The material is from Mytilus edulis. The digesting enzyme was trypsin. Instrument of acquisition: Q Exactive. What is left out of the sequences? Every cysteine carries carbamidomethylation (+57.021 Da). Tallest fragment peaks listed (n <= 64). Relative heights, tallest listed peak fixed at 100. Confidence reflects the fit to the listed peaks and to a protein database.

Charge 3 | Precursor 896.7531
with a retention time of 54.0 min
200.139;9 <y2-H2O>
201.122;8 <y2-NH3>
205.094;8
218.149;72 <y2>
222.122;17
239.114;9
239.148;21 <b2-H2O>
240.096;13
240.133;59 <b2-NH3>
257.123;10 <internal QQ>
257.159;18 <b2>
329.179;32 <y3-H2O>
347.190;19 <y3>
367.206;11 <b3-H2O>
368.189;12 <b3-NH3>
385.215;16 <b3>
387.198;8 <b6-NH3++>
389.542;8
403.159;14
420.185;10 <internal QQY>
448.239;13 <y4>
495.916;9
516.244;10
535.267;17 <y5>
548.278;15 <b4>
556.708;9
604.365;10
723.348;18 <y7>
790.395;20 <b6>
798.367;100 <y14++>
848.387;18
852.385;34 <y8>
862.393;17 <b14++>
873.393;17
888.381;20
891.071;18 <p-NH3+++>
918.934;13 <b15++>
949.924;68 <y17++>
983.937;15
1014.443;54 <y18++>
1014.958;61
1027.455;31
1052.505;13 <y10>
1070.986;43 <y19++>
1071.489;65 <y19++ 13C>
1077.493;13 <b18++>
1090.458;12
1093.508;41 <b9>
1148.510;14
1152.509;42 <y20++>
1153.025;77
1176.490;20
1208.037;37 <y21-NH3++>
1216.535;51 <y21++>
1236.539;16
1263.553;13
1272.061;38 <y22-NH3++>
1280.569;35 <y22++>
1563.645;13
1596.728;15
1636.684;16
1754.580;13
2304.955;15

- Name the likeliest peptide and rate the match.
    KQQYLESTDEREESIESTSTEAK 0.99

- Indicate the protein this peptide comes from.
  PEX11C (MEDL_8084, A0A8S3QC93), residues 150 to 172.

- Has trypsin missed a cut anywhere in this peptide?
  The missed-cleavage count is 2, with no cut after K1 and R11.